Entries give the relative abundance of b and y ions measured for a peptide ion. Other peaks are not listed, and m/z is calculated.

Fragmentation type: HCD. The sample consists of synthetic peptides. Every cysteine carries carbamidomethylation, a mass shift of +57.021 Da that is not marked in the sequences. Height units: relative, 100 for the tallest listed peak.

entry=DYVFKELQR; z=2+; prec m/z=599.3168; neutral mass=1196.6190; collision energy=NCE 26
279.098/73 = b2,
378.166/45 = b3,
410.737/27 = y6 2+,
416.262/18 = y3,
460.272/55 = y7 2+,
541.803/45 = y8 2+,
545.304/36 = y4,
673.399/45 = y5,
820.468/100 = y6,
919.536/27 = y7

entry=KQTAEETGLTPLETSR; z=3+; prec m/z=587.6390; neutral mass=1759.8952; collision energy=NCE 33
175.119/27 = y1,
257.161/3 = b2,
262.151/3 = y2,
351.693/45 = y6 2+,
358.208/3 = b3,
363.199/12 = y3,
402.217/6 = y7 2+,
423.204/3 = b8 2+,
429.246/4 = b4,
492.241/26 = y4,
530.269/7 = b10 2+,
558.288/7 = b5,
605.325/25 = y5,
687.331/8 = b6,
702.378/100 = y6,
788.378/3 = b7,
803.426/16 = y7,
816.907/2 = y15 2+,
845.400/23 = b8,
916.510/2 = y8,
958.484/14 = b9,
973.531/3 = y9,
1059.532/4 = b10

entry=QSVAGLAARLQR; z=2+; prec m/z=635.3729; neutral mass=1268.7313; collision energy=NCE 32
175.119/100 = y1,
216.098/44 = b2,
303.178/4 = y2,
315.166/33 = b3,
357.722/4 = y6 2+,
386.203/7 = b4,
414.264/4 = y7 2+,
416.262/19 = y3,
442.775/4 = y8 2+,
478.293/19 = y9 2+,
527.828/22 = y10 2+,
548.317/4 = b11 2+,
571.344/37 = y11 2+,
572.363/7 = y4,
643.400/7 = y5,
714.437/15 = y6,
827.521/7 = y7,
854.484/7 = b9,
884.542/26 = y8,
955.580/30 = y9,
967.568/11 = b10,
1054.648/11 = y10,
1095.627/63 = b11,
1141.680/7 = y11

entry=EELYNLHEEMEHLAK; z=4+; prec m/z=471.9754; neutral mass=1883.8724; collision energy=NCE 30
147.113/25 = y1,
218.150/31 = y2,
234.650/11 = y4 2+,
259.092/16 = b2,
299.171/2 = y5 2+,
331.234/22 = y3,
364.692/7 = y6 2+,
375.178/17 = y9 3+,
412.873/17 = y10 3+,
450.887/34 = y11 3+,
468.293/26 = y4,
493.734/6 = y8 2+,
505.242/69 = y12 3+,
542.936/7 = y13 3+,
562.264/100 = y9 2+,
597.336/17 = y5,
618.806/40 = y10 2+,
649.283/8 = b5,
675.827/83 = y11 2+,
728.376/13 = y6,
757.359/53 = y12 2+,
857.419/17 = y7,
986.461/31 = y8,
1123.520/11 = y9

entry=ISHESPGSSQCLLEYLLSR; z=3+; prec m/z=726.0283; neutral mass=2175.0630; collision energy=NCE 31
175.119/21 = y1,
262.151/11 = y2,
338.182/6 = b3,
375.235/16 = y3,
398.185/7 = b8 2+,
441.701/6 = b9 2+,
467.225/14 = b4,
488.319/22 = y4,
505.731/9 = b10 2+,
554.257/31 = b5,
585.746/17 = b11 2+,
642.288/10 = b12 2+,
651.382/62 = y5,
708.331/14 = b7,
780.425/90 = y6,
795.363/12 = b8,
882.395/8 = b9,
893.509/100 = y7,
1006.593/43 = y8,
1010.454/13 = b10,
1166.624/24 = y9,
1170.484/13 = b11

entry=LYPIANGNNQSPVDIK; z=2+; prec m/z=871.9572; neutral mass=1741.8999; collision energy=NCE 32
147.113/54 = y1,
260.197/58 = y2,
277.155/45 = b2,
374.207/21 = b3,
375.224/31 = y3,
571.345/70 = y5,
658.377/47 = y6,
733.884/100 = y14 2+,
815.415/23 = y15 2+,
900.479/24 = y8,
1014.521/18 = y9,
1071.543/40 = y10,
1185.586/67 = y11,
1256.623/95 = y12,
1466.760/37 = y14

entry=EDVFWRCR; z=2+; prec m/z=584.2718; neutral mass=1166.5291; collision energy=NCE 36
175.119/16 = y1,
245.077/35 = b2,
335.150/11 = y2,
339.169/3 = y4 2+,
344.145/12 = b3,
412.703/5 = y5 2+,
462.237/100 = y6 2+,
491.251/2 = y3,
519.751/14 = y7 2+,
677.330/3 = y4,
824.398/2 = y5,
833.394/3 = b6,
993.425/2 = b7

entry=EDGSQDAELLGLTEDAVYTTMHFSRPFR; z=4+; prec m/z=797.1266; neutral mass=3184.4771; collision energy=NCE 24
175.119/4 = y1,
245.077/7 = b2,
302.098/1 = b3,
389.130/3 = b4,
419.240/1 = y3,
473.754/1 = y7 2+,
517.189/2 = b5,
539.274/2 = y8 2+,
589.798/4 = y9 2+,
632.216/4 = b6,
640.322/12 = y10 2+,
653.312/17 = y16 3+,
691.007/8 = y17 3+,
703.253/5 = b7,
710.014/16 = y18 3+,
721.854/36 = y11 2+,
747.709/16 = y19 3+,
771.388/26 = y12 2+,
785.404/9 = y20 3+,
806.906/22 = y13 2+,
828.418/4 = y21 3+,
832.296/28 = b8,
852.097/2 = y22 3+,
864.420/35 = y14 2+,
890.439/2 = y23 3+,
928.941/48 = y15 2+,
945.380/34 = b9,
979.465/73 = y16 2+,
1036.007/18 = y17 2+,
1058.464/6 = b10,
1064.518/100 = y18 2+,
1115.485/17 = b11,
1121.060/21 = y19 2+,
1177.602/5 = y20 2+,
1178.589/5 = y9,
1228.569/3 = b12,
1242.123/1 = y21 2+

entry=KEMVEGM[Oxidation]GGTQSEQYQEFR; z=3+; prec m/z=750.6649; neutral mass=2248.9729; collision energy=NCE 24
175.119/27 = y1,
258.145/5 = b2,
322.187/27 = y2,
371.680/9 = y5 2+,
389.185/14 = b3,
411.180/9 = b7 2+,
435.709/9 = y6 2+,
451.230/27 = y3,
488.254/23 = b4,
518.726/18 = b10 2+,
579.289/55 = y4,
582.755/9 = b11 2+,
607.775/9 = y9 2+,
617.296/36 = b5,
626.271/23 = b12 2+,
674.318/9 = b6,
690.792/14 = b13 2+,
715.321/9 = y12 2+,
742.352/100 = y5,
754.821/23 = b14 2+,
817.349/14 = y14 2+,
821.353/18 = b7,
836.353/14 = b15 2+,
870.410/77 = y6,
935.396/18 = b9,
999.453/36 = y7,
1036.444/14 = b10,
1086.485/55 = y8,
1164.502/14 = b11

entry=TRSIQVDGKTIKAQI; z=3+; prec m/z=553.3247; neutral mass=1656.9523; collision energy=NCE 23
132.102/10 = y1,
260.160/5 = y2,
293.669/7 = b5 2+,
331.198/5 = y3,
337.216/6 = y6 2+,
343.203/4 = b6 2+,
400.717/5 = b7 2+,
429.774/100 = y8 2+,
458.272/7 = b4,
459.293/6 = y4,
493.275/9 = b9 2+,
543.799/21 = b10 2+,
572.377/8 = y5,
586.331/16 = b5,
600.341/13 = b11 2+,
600.851/9 = y11 2+,
664.388/15 = b12 2+,
673.424/25 = y6,
685.399/10 = b6,
699.907/16 = b13 2+,
763.936/8 = b14 2+,
800.426/49 = b7,
857.448/8 = b8

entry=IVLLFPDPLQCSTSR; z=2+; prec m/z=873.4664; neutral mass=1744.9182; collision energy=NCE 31
213.160/38 = b2,
326.244/66 = b3,
439.328/19 = b4,
450.231/2 = y4,
474.732/7 = y8 2+,
580.772/20 = y10 2+,
586.396/5 = b5,
610.261/3 = y5,
654.306/18 = y11 2+,
738.320/3 = y6,
948.457/61 = y8,
1063.484/6 = y9,
1160.536/100 = y10,
1307.605/25 = y11,
1420.689/5 = y12,
1533.773/2 = y13

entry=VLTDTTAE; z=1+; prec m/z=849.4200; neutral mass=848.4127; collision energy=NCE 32
148.060/7 = y1,
213.160/100 = b2,
219.098/31 = y2,
314.207/35 = b3,
320.145/19 = y3,
421.193/17 = y4,
429.234/54 = b4,
530.282/33 = b5,
631.330/15 = b6,
637.268/11 = y6

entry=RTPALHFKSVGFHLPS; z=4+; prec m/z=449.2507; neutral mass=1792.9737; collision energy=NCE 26
106.050/2 = y1,
203.103/76 = y2,
258.156/2 = b2,
316.187/4 = y3,
338.698/12 = b6 2+,
379.889/3 = b10 3+,
412.232/4 = b7 2+,
419.224/3 = y11 3+,
426.246/11 = b4,
456.919/1 = y12 3+,
476.280/6 = b8 2+,
493.605/100 = b13 3+,
519.796/2 = b9 2+,
531.300/57 = b14 3+,
539.330/14 = b5,
559.803/4 = y10 2+,
628.333/4 = y11 2+,
657.336/5 = y6,
671.375/15 = b12 2+,
676.389/2 = b6,
739.904/15 = b13 2+,
823.457/1 = b7